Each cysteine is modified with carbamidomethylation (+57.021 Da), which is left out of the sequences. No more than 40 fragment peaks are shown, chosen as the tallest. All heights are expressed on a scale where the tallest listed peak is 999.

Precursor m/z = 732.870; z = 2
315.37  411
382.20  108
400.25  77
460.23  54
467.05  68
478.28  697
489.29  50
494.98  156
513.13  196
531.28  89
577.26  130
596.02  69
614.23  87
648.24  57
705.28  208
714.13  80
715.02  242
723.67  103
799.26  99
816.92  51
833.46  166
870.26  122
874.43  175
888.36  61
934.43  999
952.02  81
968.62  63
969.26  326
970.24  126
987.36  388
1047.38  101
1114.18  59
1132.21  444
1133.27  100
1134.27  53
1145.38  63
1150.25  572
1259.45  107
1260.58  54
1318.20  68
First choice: ESNSITQGAVYPAK 0.99
PTMs: none
Monoisotopic mass: 1463.7256 Da
Share of listed intensity explained: 71%
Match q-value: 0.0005
Observed mass: 1463.725 Da
Order not fixed by the main ion series: E1-S4, P12-K14
Fragment annotation: y3 = 315.37, b4-18 = 400.25, y4-18 = 460.23, y4 = 478.28, b5-18 = 513.13, b5 = 531.28, y5 = 577.26, b6-18 = 614.23, y6 = 648.24, y7 = 705.28, prec-18^2+ = 723.67, b8-18 = 799.26, y8 = 833.46, b9-18 = 870.26, b9 = 888.36, y9 = 934.43, b10-18 = 969.26, b10-18 13C = 970.24, b10 = 987.36, y10 = 1047.38, b11 = 1150.25

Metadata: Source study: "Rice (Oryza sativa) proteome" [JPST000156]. Sample origin: Oryza sativa. Conditions of this sample: material: undifferentiated cultured cells; extract: tryptic digest; fraction: SCX fraction 1. Proteins were subjected to digestion with trypsin. Instrument | LTQ Orbitrap. The fragment scans are low resolution (about ±0.5 m/z).